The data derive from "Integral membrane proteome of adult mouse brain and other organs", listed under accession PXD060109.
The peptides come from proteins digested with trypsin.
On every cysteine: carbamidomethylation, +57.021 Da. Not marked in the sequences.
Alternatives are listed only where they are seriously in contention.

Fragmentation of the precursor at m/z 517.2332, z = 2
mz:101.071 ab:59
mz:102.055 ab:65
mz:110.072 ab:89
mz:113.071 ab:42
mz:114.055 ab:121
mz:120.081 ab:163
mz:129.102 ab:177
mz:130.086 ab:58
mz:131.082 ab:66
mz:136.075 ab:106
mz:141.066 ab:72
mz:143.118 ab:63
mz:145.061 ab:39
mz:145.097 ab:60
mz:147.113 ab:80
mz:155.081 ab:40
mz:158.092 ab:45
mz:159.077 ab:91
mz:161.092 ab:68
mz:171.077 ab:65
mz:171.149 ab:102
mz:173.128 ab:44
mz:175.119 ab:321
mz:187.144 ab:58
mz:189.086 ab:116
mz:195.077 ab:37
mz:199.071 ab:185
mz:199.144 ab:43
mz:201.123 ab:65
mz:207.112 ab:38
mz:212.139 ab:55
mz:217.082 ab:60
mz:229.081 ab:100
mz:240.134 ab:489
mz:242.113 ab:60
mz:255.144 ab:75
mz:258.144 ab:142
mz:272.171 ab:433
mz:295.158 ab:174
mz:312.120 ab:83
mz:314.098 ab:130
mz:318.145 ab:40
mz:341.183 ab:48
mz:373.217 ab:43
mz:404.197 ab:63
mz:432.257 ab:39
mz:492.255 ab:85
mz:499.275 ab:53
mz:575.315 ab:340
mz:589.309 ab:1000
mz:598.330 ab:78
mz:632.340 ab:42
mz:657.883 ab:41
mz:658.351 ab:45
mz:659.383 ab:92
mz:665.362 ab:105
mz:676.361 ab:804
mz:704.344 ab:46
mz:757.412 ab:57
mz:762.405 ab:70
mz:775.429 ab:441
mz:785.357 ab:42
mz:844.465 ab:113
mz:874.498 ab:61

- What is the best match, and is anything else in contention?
  [Acetyl]-ADTDPGYPR
Reliability: 0.99

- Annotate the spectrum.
  - 114.055: b1
- 136.075: imm(Y)
- 158.092: y1-NH3
- 175.119: y1
- 229.081: b2
- 255.144: y2-NH3
- 272.171: y2
- 295.158: y5²⁺
- 312.120: b3-H2O
- 318.145: internal PGY
- 492.255: y4
- 589.309: y5